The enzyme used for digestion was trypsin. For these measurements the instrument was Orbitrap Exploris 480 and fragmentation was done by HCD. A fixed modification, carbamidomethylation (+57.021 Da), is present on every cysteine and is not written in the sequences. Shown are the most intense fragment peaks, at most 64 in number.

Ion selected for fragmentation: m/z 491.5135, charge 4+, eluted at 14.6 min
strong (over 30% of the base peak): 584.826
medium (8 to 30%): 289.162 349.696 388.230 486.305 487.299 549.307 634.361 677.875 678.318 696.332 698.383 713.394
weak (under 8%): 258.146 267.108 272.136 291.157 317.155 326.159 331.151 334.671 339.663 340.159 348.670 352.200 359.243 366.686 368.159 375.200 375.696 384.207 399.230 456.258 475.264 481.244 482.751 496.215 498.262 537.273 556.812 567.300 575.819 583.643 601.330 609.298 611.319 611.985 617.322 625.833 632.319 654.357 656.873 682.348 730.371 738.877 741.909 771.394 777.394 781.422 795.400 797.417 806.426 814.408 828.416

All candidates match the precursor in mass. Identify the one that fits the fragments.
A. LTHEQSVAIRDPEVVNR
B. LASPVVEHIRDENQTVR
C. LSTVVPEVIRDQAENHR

Answer: A, LTHEQSVAIRDPEVVNR. Totals of matched b and y ions: 21 for A, 1 for B and 1 for C.

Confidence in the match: 0.99
Identified fragments:
- int. SVA, 258.146
- int. HE, 267.108
- y2-NH3, 272.136
- y2, 289.162
- b6-H2O 2+, 339.663
- b6-NH3 2+, 340.159
- b6 2+, 348.670
- b3, 352.200
- int. THE, 368.159
- y3, 388.230
- int. AIRD, 456.258
- b4, 481.244
- y4, 487.299
- int. THEQ, 496.215
- y9 2+, 549.307
- y10-H2O 2+, 575.819
- y15 3+, 583.643
- y10 2+, 584.826
- b5, 609.298
- y16 3+, 617.322
- b11 2+, 625.833
- y11 2+, 634.361
- y12 2+, 677.875
- b6-H2O, 678.318
- b6, 696.332
- y6, 713.394
- b13 2+, 738.877
- y13 2+, 741.909
- b7-H2O, 777.394
- b7, 795.400
- y14-H2O 2+, 797.417
- y14 2+, 806.426
- y7, 828.416